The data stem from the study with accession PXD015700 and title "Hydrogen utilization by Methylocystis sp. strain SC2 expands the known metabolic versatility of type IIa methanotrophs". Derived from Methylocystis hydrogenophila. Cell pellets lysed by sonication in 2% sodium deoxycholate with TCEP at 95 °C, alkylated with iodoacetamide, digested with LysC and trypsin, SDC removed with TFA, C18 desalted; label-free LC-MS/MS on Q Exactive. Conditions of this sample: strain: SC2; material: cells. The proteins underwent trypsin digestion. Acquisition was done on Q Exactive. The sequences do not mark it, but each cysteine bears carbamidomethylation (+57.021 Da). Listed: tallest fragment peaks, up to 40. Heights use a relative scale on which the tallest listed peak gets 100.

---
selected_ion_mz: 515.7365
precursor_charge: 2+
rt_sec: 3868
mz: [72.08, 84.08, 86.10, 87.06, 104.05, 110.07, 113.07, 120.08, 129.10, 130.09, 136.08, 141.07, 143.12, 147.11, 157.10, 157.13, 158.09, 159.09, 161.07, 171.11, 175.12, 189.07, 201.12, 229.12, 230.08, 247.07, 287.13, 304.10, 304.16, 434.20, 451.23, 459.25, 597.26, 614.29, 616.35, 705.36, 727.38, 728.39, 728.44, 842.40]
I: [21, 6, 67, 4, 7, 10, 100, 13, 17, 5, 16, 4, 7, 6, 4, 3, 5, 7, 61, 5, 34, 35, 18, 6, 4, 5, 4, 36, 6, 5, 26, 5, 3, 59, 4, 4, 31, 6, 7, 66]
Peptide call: GMDLYFER
How sure: likely, 75%
Also possible: GMDIYFER - unlikely, 20%
Precursor neutral mass: 1029.458 Da
Assigned peaks, assuming the first:
ion	m/z
y1	175.12
y2	304.16
y3	451.23
y4	614.29
y5	727.38
y6	842.40
b2	189.07
b3	304.10
y1-NH3	158.09
y2-NH3	287.13
y3-NH3	434.20
y4-NH3	597.26
a2	161.07
int DL-CO	201.12
int DL	229.12
int MD	247.07
imm(L/I)	86.10
imm(M)	104.05
imm(F)	120.08
imm(Y)	136.08